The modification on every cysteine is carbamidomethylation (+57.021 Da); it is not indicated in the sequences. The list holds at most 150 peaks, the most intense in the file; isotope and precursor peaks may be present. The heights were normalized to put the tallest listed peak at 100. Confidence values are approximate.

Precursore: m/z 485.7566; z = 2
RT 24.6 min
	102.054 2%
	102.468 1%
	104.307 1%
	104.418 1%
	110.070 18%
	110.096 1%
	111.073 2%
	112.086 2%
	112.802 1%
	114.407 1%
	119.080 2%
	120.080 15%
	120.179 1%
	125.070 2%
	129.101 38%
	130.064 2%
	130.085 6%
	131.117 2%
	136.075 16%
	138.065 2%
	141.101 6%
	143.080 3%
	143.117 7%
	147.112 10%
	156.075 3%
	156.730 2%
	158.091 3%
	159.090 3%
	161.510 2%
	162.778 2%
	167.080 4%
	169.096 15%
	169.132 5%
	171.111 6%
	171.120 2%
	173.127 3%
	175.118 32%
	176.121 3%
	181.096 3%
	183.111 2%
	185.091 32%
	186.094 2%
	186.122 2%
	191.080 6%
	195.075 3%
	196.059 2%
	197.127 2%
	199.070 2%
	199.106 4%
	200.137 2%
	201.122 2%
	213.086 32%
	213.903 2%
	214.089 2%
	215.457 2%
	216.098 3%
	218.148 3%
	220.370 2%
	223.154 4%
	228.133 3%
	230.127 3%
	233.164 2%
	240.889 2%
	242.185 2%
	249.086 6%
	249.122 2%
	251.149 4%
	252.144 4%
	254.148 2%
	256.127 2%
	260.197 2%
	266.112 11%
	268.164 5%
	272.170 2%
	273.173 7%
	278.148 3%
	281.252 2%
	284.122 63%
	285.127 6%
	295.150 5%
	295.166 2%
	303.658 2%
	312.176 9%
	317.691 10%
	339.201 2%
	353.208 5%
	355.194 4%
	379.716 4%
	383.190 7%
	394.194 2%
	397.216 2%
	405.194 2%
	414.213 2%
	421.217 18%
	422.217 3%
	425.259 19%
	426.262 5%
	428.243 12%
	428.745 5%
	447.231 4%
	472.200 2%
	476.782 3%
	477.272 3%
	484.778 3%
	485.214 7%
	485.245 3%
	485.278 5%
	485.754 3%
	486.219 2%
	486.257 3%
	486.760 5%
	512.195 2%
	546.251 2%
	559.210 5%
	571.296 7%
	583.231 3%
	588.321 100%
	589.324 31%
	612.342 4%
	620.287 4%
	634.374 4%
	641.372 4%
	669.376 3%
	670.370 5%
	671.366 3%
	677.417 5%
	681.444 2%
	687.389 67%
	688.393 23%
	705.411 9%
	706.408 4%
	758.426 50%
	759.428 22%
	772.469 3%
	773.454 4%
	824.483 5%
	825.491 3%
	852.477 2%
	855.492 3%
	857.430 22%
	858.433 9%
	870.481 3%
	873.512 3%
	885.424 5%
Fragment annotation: [(175.118, "y1 +R"), (312.176, "y2 +H"), (425.259, "y3 +L"), (588.321, "y4 +Y"), (687.389, "y5 +V"), (758.426, "y6 +A"), (379.716, "y6++"), (428.243, "y7++ +P"), (213.086, "b2 +DP"), (284.122, "b3 +A"), (383.190, "b4 +V"), (546.251, "b5 +Y"), (158.091, "y1-NH3"), (295.150, "y2-NH3"), (571.296, "y4-NH3"), (195.075, "b2-H2O"), (266.112, "b3-H2O"), (185.091, "a2"), (256.127, "a3"), (355.194, "a4"), (485.754, "p++"), (141.101, "int PA-CO"), (143.117, "int AV-CO"), (169.096, "int PA"), (171.111, "int AV"), (223.154, "int LH-CO"), (251.149, "int LH"), (268.164, "int PAV"), (414.213, "int YLH"), (110.070, "immonium H"), (112.086, "immonium R-NH3"), (136.075, "immonium Y"), (111.073, "immonium H 13C"), (176.121, "y1 13C"), (186.094, "a2 13C"), (214.089, "b2 13C"), (285.127, "b3 13C"), (426.262, "y3 13C"), (428.745, "y7++ 13C"), (486.257, "p++ 13C"), (589.324, "y4 13C"), (688.393, "y5 13C"), (759.428, "y6 13C")]
Likeliest peptide: DPAVYLHR
Estimated confidence: 99%
Mods: none
Molecular formula: C44H67N13O12
Theoretical neutral mass: 969.5032 Da
Mass error: -4.7 ppm
Explained intensity: 62%
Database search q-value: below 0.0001
Species: Flavobacterium johnsoniae
Measured neutral mass: 969.499 Da

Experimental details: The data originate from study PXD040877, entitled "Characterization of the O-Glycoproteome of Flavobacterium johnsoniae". Sampled organism(s): Flavobacterium johnsoniae UW101. Experimental condition: strain: UW101; material: soluble fraction; extract: SDS-PAGE gel bands, trypsin digest. Proteolytic enzyme: trypsin. Acquired on Orbitrap Fusion Lumos.